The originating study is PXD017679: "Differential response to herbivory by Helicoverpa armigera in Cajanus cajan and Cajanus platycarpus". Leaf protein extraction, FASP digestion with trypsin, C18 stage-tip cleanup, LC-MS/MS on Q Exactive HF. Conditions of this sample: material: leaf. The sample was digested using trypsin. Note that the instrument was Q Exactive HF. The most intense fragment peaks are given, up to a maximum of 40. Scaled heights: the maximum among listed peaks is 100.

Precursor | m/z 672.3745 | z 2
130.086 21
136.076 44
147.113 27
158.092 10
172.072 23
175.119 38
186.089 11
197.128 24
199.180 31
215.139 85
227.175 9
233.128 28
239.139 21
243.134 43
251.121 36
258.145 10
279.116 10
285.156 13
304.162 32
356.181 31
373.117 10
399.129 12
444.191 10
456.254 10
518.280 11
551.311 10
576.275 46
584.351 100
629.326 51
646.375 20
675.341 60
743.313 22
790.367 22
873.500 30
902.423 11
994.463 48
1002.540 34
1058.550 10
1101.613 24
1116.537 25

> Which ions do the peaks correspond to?
130.09  y1-NH3
147.11  y1
215.14  a2
243.13  b2
258.15  y2-H2O
518.28  y4
551.31  y9++
646.38  y5
873.50  y7
1002.54  y8
1101.61  y9

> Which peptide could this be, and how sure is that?
ELVENLKELEK
Confidence: 0.99

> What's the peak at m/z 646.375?
The peak at m/z 646.375 comes from y5, that is, the last 5 residues (KELEK), charge 1+.

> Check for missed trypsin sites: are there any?
It contains 1, located after K7.

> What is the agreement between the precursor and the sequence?
The computed m/z is 672.3745; the error is therefore 0.0 ppm.

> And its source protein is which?
glutathione transferase (KK1_041033, A0A151R5B1), residues 127 to 137.